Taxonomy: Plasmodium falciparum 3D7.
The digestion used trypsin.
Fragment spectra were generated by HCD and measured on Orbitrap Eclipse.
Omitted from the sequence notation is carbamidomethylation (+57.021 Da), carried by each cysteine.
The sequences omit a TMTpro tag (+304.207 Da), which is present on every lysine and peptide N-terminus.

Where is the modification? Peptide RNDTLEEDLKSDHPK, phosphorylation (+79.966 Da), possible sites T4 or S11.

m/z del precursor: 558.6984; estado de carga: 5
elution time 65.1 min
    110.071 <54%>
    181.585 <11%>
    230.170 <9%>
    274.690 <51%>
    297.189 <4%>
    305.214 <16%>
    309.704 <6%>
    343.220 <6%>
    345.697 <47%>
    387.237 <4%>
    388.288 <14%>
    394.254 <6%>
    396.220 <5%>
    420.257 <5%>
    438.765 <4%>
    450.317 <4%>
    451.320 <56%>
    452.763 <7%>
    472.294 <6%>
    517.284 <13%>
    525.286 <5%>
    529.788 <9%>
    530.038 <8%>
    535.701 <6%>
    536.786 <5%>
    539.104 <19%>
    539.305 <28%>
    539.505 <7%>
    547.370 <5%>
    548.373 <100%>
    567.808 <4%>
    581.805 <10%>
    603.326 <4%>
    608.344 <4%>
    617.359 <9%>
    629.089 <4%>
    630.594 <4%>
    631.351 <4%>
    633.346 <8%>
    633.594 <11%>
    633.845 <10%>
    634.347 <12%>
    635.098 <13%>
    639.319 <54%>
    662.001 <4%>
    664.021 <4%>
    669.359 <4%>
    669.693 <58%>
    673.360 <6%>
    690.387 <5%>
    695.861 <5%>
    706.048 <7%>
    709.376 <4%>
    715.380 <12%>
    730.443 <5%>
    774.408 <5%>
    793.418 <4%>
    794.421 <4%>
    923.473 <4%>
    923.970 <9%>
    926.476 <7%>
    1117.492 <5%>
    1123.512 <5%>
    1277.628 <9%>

The modification is assigned to S11: RNDTLEEDLKS[Phospho]DHPK. S11, not T4, is consistent with b6^2 at 517.284, b7^2 at 581.805 and b8^2 at 639.319.

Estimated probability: 0.99
Fragment assignments: Imm-H = 110.071, y2^2 = 274.690, intact tag = 305.214, y3^2 = 343.220, b3^2 = 345.697, b4^2 = 396.220, y1 = 451.320, b5^2 = 452.763, b6^2 = 517.284, prec-H3PO4^5 = 539.104, prec-H3PO4^5 iso1 = 539.305, prec-H3PO4^5 iso2 = 539.505, y2 = 548.373, b7^2 = 581.805, b10^3 = 608.344, b8^2 = 639.319, b3-NH3 = 673.360, b3 = 690.387, b9^2 = 695.861, b4-NH3 = 774.408, b8 = 1277.628